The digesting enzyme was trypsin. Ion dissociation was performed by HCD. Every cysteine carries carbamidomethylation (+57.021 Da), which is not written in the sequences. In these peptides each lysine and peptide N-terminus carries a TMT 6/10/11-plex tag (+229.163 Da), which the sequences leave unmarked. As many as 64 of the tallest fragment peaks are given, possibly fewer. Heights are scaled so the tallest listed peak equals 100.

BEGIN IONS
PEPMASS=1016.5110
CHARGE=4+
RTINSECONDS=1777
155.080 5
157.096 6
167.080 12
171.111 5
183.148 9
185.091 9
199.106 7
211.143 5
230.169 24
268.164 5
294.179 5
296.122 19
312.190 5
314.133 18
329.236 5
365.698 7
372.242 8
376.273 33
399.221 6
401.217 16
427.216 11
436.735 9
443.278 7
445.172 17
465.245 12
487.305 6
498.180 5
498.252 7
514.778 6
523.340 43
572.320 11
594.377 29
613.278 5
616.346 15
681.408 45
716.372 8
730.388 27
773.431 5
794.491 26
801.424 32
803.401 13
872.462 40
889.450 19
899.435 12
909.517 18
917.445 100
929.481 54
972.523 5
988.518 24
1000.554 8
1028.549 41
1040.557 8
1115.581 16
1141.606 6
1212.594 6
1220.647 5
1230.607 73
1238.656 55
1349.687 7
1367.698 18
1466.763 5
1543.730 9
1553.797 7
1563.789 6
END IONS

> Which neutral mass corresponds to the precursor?
By the relation M = (m/z − 1.00728) × 4, M is 4062.015 Da.

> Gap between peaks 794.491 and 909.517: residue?
The step is 115.026; aspartate (D) has residue mass 115.027 and matches it.

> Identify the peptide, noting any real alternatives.
VSAENAAGVSDPSEILGPLTADDASVEPTMDLSAFK
Match probability: 0.99

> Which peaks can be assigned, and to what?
{"y1": 376.27, "y2": 523.34, "y3": 594.38, "y4": 681.41, "y5": 794.49, "y6": 909.52, "y7": 1040.56, "y8": 1141.61, "y9": 1238.66, "y10": 1367.70, "y11": 1466.76, "y12": 1553.80, "b1": 329.24, "b3": 487.31, "b4": 616.35, "b5": 730.39, "b6": 801.42, "b7": 872.46, "b8": 929.48, "b9": 1028.55, "b10": 1115.58, "b11": 1230.61, "b14": 1543.73, "y9-H2O": 1220.65, "y10-H2O": 1349.69, "b11-H2O": 1212.59, "a6": 773.43, "a9": 1000.55, "internal GP": 155.08, "internal GV": 157.10, "internal PS-H2O": 167.08, "internal LG": 171.11, "internal PL-CO": 183.15, "internal PS": 185.09, "internal PT": 199.11, "internal PL": 211.14, "internal LGP": 268.16, "internal PLT-H2O": 294.18, "internal PSE-H2O": 296.12, "internal PLT": 312.19, "internal PSE": 314.13, "internal PSEI": 427.22, "internal PTMD": 445.17, "internal PLTAD": 498.25, "internal PLTADD": 613.28, "cleaved tag": 230.17}

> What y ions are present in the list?
y1, y2, y3, y4, y5, y6, y7, y8, y9, y10, y11 and y12.

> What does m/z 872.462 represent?
The peak at m/z 872.462 belongs to b7, i.e. the first 7 residues (VSAENAA), charge 1+.